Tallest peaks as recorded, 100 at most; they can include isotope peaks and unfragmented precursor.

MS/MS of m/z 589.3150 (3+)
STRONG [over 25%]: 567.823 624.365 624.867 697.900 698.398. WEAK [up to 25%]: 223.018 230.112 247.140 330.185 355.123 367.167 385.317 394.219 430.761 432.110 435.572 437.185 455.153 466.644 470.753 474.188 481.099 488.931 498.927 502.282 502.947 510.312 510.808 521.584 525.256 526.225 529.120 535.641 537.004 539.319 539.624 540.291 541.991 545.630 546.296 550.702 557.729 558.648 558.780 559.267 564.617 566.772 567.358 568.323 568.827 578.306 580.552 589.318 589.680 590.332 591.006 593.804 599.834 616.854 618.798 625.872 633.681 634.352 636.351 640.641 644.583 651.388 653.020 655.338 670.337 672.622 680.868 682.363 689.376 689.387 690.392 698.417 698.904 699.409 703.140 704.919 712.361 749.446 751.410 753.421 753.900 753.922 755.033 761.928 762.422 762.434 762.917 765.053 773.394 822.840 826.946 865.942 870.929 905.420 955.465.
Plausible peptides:
1) GGEQFIDAAKIIRHPN: 0.99
Calculated monoisotopic mass: 1764.9271 Da; Precursor mass error: -2.2 ppm; Backbone bonds with an ion: 9 of 15; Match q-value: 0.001; Source protein: trypsin (Prss3b, Q9CPN9); Location: 84-99; Organism: Mus musculus
Marked peaks:
  697.90 y12++
  567.82 y10++
  698.40 y12++ 13C
  624.37 y11++
  624.87 y11++ 13C
  698.90 y12++ 13C2
  510.31 y9++
  761.93 y13++
  753.92 y13-NH3++ 13C
  689.39 y12-NH3++
  355.12 b4-NH3
  699.41 y12++ 13C3
  589.32 prec+++
  762.43 y13++ 13C
  430.76 y7-NH3++
  749.45 y6
  636.35 y5
  367.17 y3
  568.32 y10++ 13C
  230.11 y2
  568.83 y10++ 13C2
  753.42 y13-NH3++

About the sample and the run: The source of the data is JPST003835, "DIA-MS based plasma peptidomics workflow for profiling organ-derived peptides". Organism of origin: Mus musculus. Sample conditions: material: pancreas; extract: endogenous peptide extract. The peptides under study were measured in the absence of a protease digestion step. The instrument in this experiment was timsTOF HT.